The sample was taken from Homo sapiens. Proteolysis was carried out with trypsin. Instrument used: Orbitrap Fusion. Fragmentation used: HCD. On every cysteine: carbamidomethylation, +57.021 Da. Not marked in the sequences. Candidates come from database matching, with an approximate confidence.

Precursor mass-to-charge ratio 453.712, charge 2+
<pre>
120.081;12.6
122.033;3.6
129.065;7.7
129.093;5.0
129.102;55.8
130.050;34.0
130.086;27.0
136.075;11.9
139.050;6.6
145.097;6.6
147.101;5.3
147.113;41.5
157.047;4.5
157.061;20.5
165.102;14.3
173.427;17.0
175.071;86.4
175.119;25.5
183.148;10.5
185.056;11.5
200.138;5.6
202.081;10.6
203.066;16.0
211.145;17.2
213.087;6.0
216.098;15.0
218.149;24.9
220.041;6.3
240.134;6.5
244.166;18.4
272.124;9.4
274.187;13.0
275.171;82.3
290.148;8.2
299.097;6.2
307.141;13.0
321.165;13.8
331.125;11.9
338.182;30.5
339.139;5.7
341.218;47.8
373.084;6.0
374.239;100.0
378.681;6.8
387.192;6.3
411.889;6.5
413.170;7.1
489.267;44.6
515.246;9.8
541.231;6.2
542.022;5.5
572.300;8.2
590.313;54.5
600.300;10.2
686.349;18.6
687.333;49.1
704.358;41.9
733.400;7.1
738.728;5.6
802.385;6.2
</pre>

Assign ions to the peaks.
int GA: 129.07
y1-H2O: 129.10
y1-NH3: 130.09
y1: 147.11
a2: 175.07
b2-H2O: 185.06
y2-H2O: 200.14
int SN: 202.08
b2: 203.07
int NT: 216.10
y2: 218.15
int DVG: 272.12
y3: 275.17
b3-H2O: 299.10
int NTD: 331.13
y4: 374.24
y8-H2O²⁺: 387.19
y5: 489.27
y6-H2O: 572.30
y6: 590.31
y7-H2O: 686.35
y7-NH3: 687.33
y7: 704.36

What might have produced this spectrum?
DSNTDVGAK
Confidence in the match: 0.99

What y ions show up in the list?
y1, y2, y3, y4, y5, y6 and y7.

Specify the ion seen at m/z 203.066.
Peak at m/z 203.066, assigned b2: the first 2 residues (DS), charge 1+.

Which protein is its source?
Phenylalanine--tRNA ligase beta subunit (FARSB, Q9NSD9), residues 484 to 492.

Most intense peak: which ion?
m/z 374.239, ion y4, the last 4 residues (VGAK), charge 1+.